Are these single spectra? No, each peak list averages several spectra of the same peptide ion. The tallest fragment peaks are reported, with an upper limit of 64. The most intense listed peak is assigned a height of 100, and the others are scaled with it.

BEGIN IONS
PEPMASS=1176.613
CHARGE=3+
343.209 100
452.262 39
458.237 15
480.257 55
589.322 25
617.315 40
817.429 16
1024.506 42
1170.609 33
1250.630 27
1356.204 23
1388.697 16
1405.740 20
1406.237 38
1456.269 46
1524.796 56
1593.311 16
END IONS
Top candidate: AVTAHHTVLVSNIIGVERNEYTVPTAPAEDAPR
P(correct): 90%
Molecular formula: C154H247N45O50 | Intensity explained: 77% | Backbone bonds with an ion: 7 of 32 | Protein: Biosynthetic arginine decarboxylase (speA, P21170) | Protein positions: 364-396 | Organism: Escherichia coli | Order taken from the database: A1-H5, L9-V23, P24-E29, A31-R33
Assignments:
458.237  y4+
1024.506  y10+
1356.204  y25++
1405.740  y26++
1456.269  y27++
1524.796  y28++
480.257  b5+
617.315  b6+
817.429  b8+
1593.311  b30++
452.262  a5+
589.322  a6+
1170.609  precursor-H2O+++
1406.237  y26++ isotope

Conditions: The analysed material came from Escherichia coli. How were the ions fragmented? By HCD.